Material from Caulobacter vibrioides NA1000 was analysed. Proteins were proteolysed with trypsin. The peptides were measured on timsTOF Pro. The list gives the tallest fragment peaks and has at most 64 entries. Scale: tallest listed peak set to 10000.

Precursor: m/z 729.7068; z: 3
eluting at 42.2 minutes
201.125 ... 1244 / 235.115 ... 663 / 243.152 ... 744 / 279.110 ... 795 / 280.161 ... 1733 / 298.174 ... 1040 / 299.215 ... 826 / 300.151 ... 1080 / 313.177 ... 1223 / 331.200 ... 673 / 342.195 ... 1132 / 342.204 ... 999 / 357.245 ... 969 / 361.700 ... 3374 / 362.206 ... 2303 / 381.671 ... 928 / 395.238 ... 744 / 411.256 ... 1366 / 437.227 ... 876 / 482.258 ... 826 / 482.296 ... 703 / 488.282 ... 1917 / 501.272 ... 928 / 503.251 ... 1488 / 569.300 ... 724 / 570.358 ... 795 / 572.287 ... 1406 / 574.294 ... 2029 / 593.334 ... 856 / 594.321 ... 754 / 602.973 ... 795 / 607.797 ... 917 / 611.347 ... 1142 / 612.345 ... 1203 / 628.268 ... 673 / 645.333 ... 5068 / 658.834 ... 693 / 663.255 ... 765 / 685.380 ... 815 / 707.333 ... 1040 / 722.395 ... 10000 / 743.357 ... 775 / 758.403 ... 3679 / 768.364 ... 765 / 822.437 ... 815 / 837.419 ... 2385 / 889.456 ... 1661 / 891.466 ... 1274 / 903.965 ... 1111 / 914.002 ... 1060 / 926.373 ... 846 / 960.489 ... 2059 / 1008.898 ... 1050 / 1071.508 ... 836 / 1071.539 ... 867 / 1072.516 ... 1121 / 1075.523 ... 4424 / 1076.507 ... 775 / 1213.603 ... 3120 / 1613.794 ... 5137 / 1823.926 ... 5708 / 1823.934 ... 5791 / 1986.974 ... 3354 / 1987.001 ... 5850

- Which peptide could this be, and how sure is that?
  TVYPISLAEAASFDPHLAER - secure

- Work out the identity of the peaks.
  b2 at 201.125, int. PIS at 298.174, y5²⁺ at 313.177, y6²⁺ at 361.700, int. PISLA at 482.296, y4 at 488.282, y13²⁺ at 707.333, y6 at 722.395, y7 at 837.419, y17-NH3²⁺ at 903.965, y9 at 1071.508, y9 isotope at 1072.516, y11 at 1213.603, y15 at 1613.794, y17 at 1823.926, y18 at 1987.001

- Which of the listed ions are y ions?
  y4, y5, y6, y7, y9, y11, y13, y15, y17 and y18.